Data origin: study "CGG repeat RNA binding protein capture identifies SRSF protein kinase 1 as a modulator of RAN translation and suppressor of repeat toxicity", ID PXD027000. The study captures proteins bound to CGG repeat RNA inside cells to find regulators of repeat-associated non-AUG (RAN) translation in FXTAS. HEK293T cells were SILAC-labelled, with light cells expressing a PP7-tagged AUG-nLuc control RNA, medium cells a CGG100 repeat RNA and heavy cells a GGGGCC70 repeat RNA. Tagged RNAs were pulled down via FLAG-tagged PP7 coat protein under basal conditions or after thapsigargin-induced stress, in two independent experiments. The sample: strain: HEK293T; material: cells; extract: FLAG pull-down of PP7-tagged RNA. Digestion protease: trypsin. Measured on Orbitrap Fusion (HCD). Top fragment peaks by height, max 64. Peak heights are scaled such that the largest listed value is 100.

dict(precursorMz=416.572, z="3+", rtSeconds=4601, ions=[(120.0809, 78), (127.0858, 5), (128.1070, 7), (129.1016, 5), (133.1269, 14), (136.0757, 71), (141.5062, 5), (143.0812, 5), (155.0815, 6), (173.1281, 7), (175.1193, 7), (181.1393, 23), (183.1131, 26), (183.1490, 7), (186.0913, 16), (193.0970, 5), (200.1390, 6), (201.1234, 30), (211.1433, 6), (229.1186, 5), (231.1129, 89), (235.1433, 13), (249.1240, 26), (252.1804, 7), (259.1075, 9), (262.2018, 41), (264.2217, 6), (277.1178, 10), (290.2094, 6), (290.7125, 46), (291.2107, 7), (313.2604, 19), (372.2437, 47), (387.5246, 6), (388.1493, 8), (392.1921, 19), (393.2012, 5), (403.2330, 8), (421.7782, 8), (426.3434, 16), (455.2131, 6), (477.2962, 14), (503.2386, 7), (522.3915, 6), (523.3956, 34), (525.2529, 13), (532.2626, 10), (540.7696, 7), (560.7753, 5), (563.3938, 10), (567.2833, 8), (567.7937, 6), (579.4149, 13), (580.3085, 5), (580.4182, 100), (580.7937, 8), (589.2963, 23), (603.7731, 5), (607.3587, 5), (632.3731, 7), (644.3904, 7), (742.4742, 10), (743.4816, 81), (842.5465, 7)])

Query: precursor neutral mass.
Applying (m/z − 1.00728) × 3 yields 1246.694 Da.

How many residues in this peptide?
Length: 10 residues.

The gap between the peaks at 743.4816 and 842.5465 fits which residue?
Gap: 99.0649 | Match: valine (V) | Residue mass: 99.0684

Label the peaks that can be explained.
181.1393 (y1); 313.2604 (y2); 426.3434 (y3); 523.3956 (y4); 262.2018 (y4++); 580.4182 (y5); 290.7125 (y5++); 743.4816 (y6); 372.2437 (y6++); 842.5465 (y7); 421.7782 (y7++); 277.1178 (b2); 563.3938 (y5-NH3); 477.2962 (y8-H2O++); 259.1075 (b2-H2O); 388.1493 (b3-H2O); 249.1240 (a2); 127.0858 (int GP-CO); 155.0815 (int GP); 183.1490 (int PI-CO); 201.1234 (int EV-CO); 211.1433 (int PI); 229.1186 (int EV); 120.0809 (immonium F); 136.0757 (immonium Y)

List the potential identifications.
EFEVYGPIK(+4)R(+6)
Certainty: 99%

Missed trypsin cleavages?
None were missed.